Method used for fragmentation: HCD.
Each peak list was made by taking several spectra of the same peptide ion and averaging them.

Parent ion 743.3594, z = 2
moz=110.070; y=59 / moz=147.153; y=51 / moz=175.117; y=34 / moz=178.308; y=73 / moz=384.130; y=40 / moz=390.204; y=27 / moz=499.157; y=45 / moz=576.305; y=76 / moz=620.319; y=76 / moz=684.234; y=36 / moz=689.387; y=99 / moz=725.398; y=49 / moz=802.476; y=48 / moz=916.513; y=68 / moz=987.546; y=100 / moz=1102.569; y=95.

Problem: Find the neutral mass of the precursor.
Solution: The neutral mass is 1484.704 Da, from (m/z − 1.00728) × 2.

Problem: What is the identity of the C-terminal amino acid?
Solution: Residue: arginine (R).

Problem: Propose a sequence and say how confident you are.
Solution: MDHDANIISVSQR
Confidence: almost certain, 99%
Close rivals: nothing close

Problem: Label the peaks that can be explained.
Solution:
H immonium: 110.070
y1: 175.117
b3: 384.130
y3: 390.204
b4: 499.157
y5: 576.305
y11²⁺: 620.319
b6: 684.234
y6: 689.387
y7: 802.476
y8: 916.513
y9: 987.546
y10: 1102.569

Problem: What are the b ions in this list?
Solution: b3, b4 and b6.